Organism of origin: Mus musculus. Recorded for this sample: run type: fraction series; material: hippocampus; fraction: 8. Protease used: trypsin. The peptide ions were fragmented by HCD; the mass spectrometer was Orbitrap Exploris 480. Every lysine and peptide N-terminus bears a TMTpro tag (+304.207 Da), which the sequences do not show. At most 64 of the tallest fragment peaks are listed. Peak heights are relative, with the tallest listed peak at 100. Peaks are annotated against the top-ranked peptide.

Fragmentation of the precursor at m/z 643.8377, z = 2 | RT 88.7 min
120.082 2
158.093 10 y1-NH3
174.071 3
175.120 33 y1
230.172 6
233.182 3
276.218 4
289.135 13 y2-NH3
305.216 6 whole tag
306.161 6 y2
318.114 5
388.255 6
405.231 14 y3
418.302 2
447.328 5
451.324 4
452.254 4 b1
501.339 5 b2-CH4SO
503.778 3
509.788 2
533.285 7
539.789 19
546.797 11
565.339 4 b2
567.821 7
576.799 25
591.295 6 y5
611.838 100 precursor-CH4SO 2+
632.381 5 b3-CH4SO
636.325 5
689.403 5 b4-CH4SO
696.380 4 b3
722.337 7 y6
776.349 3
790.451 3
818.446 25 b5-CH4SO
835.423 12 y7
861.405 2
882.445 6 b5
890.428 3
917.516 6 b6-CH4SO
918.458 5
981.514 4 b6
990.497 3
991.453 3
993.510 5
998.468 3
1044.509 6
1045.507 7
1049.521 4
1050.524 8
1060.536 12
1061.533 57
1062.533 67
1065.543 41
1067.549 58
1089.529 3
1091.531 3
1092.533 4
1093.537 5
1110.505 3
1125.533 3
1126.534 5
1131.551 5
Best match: M(ox)LMGEVMR
Reliability: 99%
Theoretical neutral mass: 1285.6517 Da
Precursor error: +7.1 ppm
Matched intensity: 38%
Bonds covered: 6 of 7
Source protein: V-type proton ATPase subunit D (Atp6v1d, P57746)
Organism: Mus musculus
Observed mass: 1285.661 Da
Order not fixed by the main ion series: G4-E5